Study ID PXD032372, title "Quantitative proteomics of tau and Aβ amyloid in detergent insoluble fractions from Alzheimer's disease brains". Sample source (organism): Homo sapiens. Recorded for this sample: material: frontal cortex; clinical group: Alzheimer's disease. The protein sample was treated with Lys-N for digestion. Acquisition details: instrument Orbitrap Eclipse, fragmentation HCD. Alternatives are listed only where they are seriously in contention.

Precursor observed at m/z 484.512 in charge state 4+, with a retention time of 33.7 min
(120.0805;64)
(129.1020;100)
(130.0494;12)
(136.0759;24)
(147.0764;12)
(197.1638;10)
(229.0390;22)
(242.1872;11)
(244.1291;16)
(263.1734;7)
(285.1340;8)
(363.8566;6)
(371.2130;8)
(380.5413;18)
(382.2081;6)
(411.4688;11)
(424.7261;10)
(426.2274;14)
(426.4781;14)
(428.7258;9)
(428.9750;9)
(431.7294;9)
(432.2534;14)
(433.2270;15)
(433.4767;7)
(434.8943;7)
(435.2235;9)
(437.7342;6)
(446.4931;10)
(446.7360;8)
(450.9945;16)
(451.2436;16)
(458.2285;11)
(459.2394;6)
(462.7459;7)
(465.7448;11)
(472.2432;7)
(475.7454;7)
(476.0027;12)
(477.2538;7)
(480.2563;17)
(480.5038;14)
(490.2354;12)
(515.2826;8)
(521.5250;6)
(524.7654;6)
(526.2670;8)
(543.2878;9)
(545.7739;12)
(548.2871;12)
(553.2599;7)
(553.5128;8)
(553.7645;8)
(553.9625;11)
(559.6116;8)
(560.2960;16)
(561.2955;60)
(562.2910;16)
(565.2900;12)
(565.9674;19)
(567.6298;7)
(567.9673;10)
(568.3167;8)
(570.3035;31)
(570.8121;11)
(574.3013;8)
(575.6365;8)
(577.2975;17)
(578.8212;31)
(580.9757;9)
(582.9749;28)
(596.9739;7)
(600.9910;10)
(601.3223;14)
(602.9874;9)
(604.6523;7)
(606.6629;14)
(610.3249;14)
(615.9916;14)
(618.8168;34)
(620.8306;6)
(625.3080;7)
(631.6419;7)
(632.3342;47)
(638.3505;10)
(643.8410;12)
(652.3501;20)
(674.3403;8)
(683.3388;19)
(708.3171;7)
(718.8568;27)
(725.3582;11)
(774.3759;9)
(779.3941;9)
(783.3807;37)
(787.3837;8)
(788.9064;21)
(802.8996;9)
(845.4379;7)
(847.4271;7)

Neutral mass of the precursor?
1934.019 Da. Working: subtract the proton mass 1.00728 from the m/z, then multiply by 4.

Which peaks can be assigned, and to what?
y4 432.2534
y5 561.2955
y6 632.3342
y7 779.3941
y11²⁺ 618.8168
y12²⁺ 683.3388
y13²⁺ 718.8568
y14²⁺ 783.3807
y15²⁺ 847.4271
y15³⁺ 565.2900
y16³⁺ 602.9874
b2 242.1872
b10²⁺ 578.8212
b11²⁺ 652.3501
b14³⁺ 553.9625
b15³⁺ 582.9749
b16³⁺ 615.9916
y5-H2O 543.2878
y12-H2O²⁺ 674.3403
y14-H2O²⁺ 774.3759
b10-NH3²⁺ 570.3035
b11-NH3²⁺ 643.8410
precursor-NH3⁴⁺ 480.2563
imm F 120.0805
precursor-NH3⁴⁺ iso1 480.5038

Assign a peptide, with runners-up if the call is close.
1. KLKEAETRAEFAERSVA, probability 99%

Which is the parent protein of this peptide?
Tropomyosin beta chain (TPM2, P07951), residues 231 to 247 (not unique: other genes encoding it, 1).